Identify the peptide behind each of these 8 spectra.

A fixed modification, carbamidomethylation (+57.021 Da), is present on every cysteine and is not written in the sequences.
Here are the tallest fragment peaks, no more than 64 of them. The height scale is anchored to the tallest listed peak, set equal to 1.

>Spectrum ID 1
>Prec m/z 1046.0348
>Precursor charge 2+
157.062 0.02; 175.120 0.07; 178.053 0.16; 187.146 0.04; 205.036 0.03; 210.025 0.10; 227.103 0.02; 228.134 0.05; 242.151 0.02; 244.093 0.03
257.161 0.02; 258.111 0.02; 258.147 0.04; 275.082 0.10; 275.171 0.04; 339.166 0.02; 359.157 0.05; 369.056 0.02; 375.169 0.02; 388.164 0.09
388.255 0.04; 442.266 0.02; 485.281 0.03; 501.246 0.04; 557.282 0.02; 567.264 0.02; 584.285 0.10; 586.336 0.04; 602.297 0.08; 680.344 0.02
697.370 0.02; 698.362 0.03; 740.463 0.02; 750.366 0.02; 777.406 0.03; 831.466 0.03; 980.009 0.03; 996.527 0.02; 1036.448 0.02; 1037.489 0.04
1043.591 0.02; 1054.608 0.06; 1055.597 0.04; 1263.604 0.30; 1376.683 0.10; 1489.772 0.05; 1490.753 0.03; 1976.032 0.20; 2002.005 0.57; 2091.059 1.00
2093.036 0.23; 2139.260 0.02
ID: TICNLLISDTESNELIQK
Chance of being right: 90%
Mass error: -0.7 ppm | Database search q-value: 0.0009
Fragment assignments: 275.171 = y2, 388.255 = y3, 1263.604 = y11, 1376.683 = y12, 1489.772 = y13, 375.169 = b3, 602.297 = b5, 257.161 = y2-H2O, 258.147 = y2-NH3, 584.285 = b5-H2O, 697.370 = b6-H2O, 187.146 = a2, 2091.059 = parent, 388.164 = internal ICN, 501.246 = internal ICNL

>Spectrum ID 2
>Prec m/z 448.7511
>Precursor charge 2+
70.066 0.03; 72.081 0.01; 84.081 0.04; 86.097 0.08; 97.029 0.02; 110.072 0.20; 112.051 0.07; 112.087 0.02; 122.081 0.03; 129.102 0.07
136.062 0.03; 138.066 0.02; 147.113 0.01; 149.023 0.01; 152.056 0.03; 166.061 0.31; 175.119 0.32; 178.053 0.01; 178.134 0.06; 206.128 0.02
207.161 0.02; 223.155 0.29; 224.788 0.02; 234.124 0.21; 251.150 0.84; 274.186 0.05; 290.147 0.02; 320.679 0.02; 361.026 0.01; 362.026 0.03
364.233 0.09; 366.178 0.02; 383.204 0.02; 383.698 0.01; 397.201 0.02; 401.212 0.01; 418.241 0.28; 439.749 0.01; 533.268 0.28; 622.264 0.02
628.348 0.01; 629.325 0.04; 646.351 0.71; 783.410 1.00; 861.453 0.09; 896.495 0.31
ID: LHLDKDR
Chance of being right: 99%
Mass error: +0.1 ppm | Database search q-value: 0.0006
Fragment assignments: 175.119 = y1, 290.147 = y2, 418.241 = y3, 533.268 = y4, 646.351 = y5, 783.410 = y6, 251.150 = b2, 364.233 = b3, 401.212 = y3-NH3, 629.325 = y5-NH3, 383.204 = y6-H2O 2+, 383.698 = y6-NH3 2+, 223.155 = a2, 439.749 = parent-H2O 2+, 896.495 = parent, 366.178 = internal HLD, 84.081 = K-NH3 immonium, 86.097 = L/I immonium, 110.072 = H immonium, 112.087 = R-NH3 immonium

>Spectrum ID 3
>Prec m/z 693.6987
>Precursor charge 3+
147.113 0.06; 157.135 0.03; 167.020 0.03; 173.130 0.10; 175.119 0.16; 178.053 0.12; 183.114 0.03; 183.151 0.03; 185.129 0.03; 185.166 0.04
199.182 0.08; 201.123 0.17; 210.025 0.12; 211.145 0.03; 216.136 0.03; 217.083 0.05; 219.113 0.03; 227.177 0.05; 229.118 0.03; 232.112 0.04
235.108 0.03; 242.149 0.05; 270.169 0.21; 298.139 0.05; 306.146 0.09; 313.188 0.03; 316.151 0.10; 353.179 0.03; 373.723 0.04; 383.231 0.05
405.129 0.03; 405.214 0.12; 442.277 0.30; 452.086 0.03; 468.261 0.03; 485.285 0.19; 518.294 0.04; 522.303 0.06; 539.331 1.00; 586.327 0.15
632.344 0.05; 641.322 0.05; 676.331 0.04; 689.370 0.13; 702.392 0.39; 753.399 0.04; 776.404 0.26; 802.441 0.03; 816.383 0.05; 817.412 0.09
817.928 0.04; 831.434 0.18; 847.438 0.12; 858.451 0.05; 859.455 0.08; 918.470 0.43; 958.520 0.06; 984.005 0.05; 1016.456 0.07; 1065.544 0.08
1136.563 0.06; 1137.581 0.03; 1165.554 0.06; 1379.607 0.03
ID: ISDIQQLVQDHGVQLGNSK
Chance of being right: 90%
Mass error: -0.7 ppm | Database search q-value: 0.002
Fragment assignments: 147.113 = y1, 405.214 = y4, 518.294 = y5, 802.441 = y8, 641.322 = y12 2+, 201.123 = b2, 316.151 = b3, 216.136 = y2-H2O, 1165.554 = y11-NH3, 689.370 = y13-NH3 2+, 753.399 = y14-NH3 2+, 817.412 = y15-NH3 2+, 183.114 = b2-H2O, 298.139 = b3-H2O, 173.130 = a2

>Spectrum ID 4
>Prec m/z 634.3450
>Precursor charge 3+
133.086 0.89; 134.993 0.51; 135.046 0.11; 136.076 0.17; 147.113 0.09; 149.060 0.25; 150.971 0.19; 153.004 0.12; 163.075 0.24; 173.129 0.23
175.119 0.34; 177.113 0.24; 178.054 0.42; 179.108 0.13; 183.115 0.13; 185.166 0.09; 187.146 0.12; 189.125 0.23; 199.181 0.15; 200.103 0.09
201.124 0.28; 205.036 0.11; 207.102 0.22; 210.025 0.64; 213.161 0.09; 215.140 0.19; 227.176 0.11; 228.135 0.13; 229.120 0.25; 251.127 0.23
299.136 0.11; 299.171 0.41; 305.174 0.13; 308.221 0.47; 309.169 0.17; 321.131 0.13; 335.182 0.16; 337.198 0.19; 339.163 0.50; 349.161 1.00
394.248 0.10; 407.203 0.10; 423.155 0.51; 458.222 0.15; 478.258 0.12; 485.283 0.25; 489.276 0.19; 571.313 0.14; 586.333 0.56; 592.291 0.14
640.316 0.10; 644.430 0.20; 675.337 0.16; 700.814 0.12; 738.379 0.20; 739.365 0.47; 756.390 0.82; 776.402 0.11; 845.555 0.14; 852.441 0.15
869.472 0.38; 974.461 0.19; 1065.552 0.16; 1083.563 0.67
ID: QAVITNELVDIITGASSLG
Chance of being right: 90%
Mass error: -1.1 ppm | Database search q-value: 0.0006
Fragment assignments: 189.125 = y2, 592.291 = y7, 200.103 = b2, 299.171 = b3, 756.390 = b7, 869.472 = b8, 1083.563 = b10, 394.248 = b4-H2O, 738.379 = b7-H2O, 739.365 = b7-NH3, 852.441 = b8-NH3, 1065.552 = b10-H2O, 458.222 = internal ITNE

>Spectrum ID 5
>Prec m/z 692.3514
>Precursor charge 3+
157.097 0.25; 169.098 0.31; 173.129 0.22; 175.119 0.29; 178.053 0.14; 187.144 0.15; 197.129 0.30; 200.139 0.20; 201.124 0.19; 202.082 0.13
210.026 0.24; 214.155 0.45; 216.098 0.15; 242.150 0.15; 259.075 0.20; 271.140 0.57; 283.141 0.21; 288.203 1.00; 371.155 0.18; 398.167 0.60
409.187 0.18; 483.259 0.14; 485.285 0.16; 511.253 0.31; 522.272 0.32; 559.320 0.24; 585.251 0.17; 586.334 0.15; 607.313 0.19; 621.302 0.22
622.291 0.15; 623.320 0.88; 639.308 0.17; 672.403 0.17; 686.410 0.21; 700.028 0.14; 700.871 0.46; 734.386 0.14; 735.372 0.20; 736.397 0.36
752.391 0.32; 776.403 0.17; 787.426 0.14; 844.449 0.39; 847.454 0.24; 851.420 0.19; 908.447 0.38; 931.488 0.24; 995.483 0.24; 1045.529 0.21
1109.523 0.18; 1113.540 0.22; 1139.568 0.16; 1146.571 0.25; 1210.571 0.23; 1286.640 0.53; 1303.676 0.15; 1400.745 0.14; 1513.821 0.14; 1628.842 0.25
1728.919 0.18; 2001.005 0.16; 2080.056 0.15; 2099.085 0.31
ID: QLPANDLITNSGDLTIM(+15.99)SR
Chance of being right: 99%
Mass error: -2.0 ppm | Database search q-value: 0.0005
Fragment assignments: 175.119 = y1, 409.187 = y3, 522.272 = y4, 623.320 = y5, 736.397 = y6, 851.420 = y7, 908.447 = y8, 995.483 = y9, 1109.523 = y10, 1210.571 = y11, 242.150 = b2, 639.308 = b6, 752.391 = b7, 559.320 = y5-CH4SO, 672.403 = y6-CH4SO, 787.426 = y7-CH4SO, 844.449 = y8-CH4SO, 931.488 = y9-CH4SO, 1045.529 = y10-CH4SO, 1146.571 = y11-CH4SO, 621.302 = b6-H2O, 622.291 = b6-NH3, 734.386 = b7-H2O, 735.372 = b7-NH3, 847.454 = b8-H2O, 214.155 = a2, 283.141 = internal PAN, 398.167 = internal PAND, 511.253 = internal PANDL

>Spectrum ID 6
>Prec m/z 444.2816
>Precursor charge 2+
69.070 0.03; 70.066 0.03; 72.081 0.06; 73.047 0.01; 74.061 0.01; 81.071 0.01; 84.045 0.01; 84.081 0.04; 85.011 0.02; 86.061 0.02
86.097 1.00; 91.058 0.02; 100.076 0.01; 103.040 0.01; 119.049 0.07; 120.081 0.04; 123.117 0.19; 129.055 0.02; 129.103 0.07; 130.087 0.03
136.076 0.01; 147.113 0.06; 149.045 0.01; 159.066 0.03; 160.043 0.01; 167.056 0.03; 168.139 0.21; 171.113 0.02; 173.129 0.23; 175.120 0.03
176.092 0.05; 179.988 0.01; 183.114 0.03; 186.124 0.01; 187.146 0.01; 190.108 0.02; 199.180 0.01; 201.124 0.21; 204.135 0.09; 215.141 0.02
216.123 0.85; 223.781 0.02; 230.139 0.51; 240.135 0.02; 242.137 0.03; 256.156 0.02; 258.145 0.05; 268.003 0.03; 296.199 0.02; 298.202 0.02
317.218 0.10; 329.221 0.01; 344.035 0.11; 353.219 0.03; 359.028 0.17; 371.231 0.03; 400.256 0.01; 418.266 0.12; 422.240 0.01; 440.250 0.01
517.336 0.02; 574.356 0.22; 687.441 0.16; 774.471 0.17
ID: ISLGVTLGK
Chance of being right: 99%
Mass error: -0.1 ppm | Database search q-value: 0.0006
Fragment assignments: 147.113 = y1, 204.135 = y2, 317.218 = y3, 418.266 = y4, 517.336 = y5, 574.356 = y6, 687.441 = y7, 774.471 = y8, 201.124 = b2, 371.231 = b4, 129.103 = y1-H2O, 130.087 = y1-NH3, 186.124 = y2-H2O, 400.256 = y4-H2O, 183.114 = b2-H2O, 296.199 = b3-H2O, 353.219 = b4-H2O, 173.129 = a2, 171.113 = internal LG, 187.146 = internal TL-CO, 215.141 = internal TL, 240.135 = internal SLG-H2O, 258.145 = internal SLG, 72.081 = V immonium, 74.061 = T immonium, 84.081 = K-NH3 immonium, 86.097 = L/I immonium

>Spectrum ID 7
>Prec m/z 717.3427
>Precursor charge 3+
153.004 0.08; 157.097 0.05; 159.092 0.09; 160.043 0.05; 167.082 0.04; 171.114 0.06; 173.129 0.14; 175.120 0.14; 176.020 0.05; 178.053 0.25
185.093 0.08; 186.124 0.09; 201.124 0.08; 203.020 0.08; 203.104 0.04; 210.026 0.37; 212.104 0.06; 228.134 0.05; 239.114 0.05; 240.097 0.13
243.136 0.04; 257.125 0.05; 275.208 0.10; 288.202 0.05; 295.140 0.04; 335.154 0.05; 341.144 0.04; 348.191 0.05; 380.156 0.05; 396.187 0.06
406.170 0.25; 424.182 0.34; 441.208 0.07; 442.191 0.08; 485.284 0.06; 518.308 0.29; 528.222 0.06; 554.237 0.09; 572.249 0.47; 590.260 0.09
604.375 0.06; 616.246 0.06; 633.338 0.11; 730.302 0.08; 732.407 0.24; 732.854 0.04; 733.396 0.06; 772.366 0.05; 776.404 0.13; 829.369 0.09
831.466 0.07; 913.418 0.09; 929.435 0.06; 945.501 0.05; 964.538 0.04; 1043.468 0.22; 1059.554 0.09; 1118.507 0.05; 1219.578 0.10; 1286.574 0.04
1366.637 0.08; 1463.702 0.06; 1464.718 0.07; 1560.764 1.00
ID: QQTTMPPFCNNVVDGWKK
Chance of being right: 99%
Mass error: -1.0 ppm | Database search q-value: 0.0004
Fragment assignments: 275.208 = y2, 518.308 = y4, 633.338 = y5, 732.407 = y6, 831.466 = y7, 945.501 = y8, 1059.554 = y9, 1219.578 = y10, 1366.637 = y11, 1463.702 = y12, 1560.764 = y13, 257.125 = b2, 590.260 = b5, 772.366 = y13-NH3 2+, 239.114 = b2-H2O, 240.097 = b2-NH3, 341.144 = b3-NH3, 441.208 = b4-H2O, 442.191 = b4-NH3, 572.249 = b5-H2O, 913.418 = b8-H2O, 185.093 = internal TT-H2O, 203.104 = internal TT, 730.302 = internal PPFCNN, 159.092 = W immonium, 1464.718 = y12 M+1

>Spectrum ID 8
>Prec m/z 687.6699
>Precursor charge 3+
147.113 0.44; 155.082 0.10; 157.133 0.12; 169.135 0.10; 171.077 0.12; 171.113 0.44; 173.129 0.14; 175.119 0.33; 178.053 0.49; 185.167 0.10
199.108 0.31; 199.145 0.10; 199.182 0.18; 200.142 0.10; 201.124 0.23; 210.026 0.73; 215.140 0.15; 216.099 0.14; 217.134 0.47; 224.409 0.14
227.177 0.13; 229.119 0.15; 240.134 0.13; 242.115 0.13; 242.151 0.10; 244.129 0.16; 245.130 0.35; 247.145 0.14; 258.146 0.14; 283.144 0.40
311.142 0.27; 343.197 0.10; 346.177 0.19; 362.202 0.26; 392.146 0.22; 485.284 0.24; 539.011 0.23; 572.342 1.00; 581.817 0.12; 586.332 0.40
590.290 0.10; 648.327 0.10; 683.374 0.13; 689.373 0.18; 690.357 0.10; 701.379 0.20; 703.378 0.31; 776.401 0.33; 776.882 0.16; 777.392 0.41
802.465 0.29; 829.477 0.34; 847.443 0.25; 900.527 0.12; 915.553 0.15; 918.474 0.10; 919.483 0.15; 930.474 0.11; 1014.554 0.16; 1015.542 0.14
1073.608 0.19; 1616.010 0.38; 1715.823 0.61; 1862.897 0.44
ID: TPFYFDEFNAKEPLSQK
Chance of being right: 99%
Mass error: -0.6 ppm | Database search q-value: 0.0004
Fragment assignments: 147.113 = y1, 362.202 = y3, 572.342 = y5, 701.379 = y6, 829.477 = y7, 900.527 = y8, 1014.554 = y9, 776.882 = y13 2+, 1715.823 = y14, 1862.897 = y15, 199.108 = b2, 346.177 = b3, 258.146 = y2-NH3, 683.374 = y6-H2O, 171.113 = a2, 392.146 = internal FDE

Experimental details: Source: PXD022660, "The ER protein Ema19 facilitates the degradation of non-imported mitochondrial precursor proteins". Organisms in this study: Chlamydomonas reinhardtii and Saccharomyces cerevisiae. The study asks how the ER membrane protein Ema19 affects the fate of mitochondrial precursor proteins that fail to be imported in yeast. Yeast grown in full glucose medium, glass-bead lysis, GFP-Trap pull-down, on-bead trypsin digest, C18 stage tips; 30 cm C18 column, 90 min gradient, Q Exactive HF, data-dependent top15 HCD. The digest was prepared with trypsin. Analysis was carried out on Q Exactive HF. Fragment peaks have been charge-reduced to 1+ wherever their charge could be determined.